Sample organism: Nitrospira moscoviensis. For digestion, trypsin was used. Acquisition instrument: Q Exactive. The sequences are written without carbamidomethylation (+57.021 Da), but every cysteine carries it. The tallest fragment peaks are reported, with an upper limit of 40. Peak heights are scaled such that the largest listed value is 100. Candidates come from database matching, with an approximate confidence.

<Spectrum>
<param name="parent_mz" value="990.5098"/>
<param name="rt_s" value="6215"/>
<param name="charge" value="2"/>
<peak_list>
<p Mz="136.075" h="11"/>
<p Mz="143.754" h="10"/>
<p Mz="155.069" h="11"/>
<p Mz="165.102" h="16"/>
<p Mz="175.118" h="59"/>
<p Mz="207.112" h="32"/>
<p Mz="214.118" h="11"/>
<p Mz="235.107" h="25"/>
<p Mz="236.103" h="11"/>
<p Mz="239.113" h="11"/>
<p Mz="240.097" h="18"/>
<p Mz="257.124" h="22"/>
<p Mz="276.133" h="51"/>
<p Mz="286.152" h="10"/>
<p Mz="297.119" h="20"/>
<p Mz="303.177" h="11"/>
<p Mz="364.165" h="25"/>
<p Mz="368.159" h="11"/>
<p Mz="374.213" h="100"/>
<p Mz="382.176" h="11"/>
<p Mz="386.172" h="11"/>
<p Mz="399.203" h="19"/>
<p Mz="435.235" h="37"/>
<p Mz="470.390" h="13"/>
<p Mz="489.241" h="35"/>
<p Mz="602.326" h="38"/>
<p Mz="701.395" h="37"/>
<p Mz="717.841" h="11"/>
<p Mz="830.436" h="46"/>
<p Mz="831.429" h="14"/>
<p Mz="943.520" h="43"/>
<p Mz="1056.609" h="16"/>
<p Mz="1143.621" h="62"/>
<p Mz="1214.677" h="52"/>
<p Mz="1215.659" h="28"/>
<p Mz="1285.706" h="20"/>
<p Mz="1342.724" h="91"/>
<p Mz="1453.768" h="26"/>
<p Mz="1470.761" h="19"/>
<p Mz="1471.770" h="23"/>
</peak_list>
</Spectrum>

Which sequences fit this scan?
1) FSFQQGAASLLEVLDAQR (secure)

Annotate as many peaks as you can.
y1 at 175.118 | y2 at 303.177 | y3 at 374.213 | y4 at 489.241 | y5 at 602.326 | y6 at 701.395 | y7 at 830.436 | y8 at 943.520 | y9 at 1056.609 | y10 at 1143.621 | y11 at 1214.677 | y12 at 1285.706 | y13 at 1342.724 | b2 at 235.107 | b3 at 382.176 | y2-17 at 286.152 | y14-17 at 1453.768 | b3-18 at 364.165 | a2 at 207.112 | int(QQ) at 257.124 | int(FQ) at 276.133

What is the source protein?
Putative Heavy metal efflux system, outer membrane lipoprotein (NITMOv2_2614, A0A0K2GEK0), residues 377 to 394.

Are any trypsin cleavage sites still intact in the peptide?
None were missed.

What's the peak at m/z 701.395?
Identity of m/z 701.395: y6 - the last 6 residues (VLDAQR), charge 1+.

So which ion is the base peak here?
m/z 374.213, ion y3, the last 3 residues (AQR), charge 1+.